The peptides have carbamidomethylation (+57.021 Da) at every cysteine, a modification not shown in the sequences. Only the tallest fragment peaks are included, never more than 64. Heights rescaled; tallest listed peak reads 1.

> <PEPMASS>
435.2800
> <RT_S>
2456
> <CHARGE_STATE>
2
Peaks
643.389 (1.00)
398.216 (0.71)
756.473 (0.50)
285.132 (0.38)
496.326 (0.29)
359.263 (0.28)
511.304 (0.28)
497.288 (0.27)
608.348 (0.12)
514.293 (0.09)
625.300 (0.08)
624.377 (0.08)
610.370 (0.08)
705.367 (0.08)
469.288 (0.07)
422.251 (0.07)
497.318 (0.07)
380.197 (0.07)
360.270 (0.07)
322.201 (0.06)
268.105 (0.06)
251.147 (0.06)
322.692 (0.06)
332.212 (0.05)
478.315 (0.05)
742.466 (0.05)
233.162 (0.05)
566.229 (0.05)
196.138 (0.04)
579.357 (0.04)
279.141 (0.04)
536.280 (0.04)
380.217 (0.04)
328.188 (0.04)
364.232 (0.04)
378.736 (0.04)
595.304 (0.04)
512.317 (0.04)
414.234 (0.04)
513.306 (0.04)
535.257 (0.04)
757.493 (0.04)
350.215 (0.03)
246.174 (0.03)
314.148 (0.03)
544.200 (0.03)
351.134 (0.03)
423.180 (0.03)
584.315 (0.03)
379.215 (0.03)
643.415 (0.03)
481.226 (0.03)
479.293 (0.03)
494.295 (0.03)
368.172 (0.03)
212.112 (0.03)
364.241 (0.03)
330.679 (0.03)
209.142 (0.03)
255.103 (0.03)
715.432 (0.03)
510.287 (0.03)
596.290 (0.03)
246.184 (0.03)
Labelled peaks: y2 = 246.184; y3 = 359.263; y4 = 496.326; y5 = 643.389; y5^2 = 322.201; y6 = 756.473; y6^2 = 378.736; b4 = 511.304; b5 = 624.377; y4-H2O = 478.315; y4-NH3 = 479.293; HL internal = 251.147; FH internal = 285.132; HLV internal = 350.215; IFH internal = 398.216; FHLV internal = 497.288
Top candidate: LIFHLVK
Est. probability: 50%
Next best: LLFHLVK - 50%
The I/L forms fit the peaks equally well.

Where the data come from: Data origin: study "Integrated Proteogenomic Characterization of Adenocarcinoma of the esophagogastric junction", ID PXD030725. Sample source (organism): Homo sapiens. Recorded for this sample: material: esophagogastric junction tissue. Protease for the digest: trypsin. The experiment used autoflex as its mass spectrometer.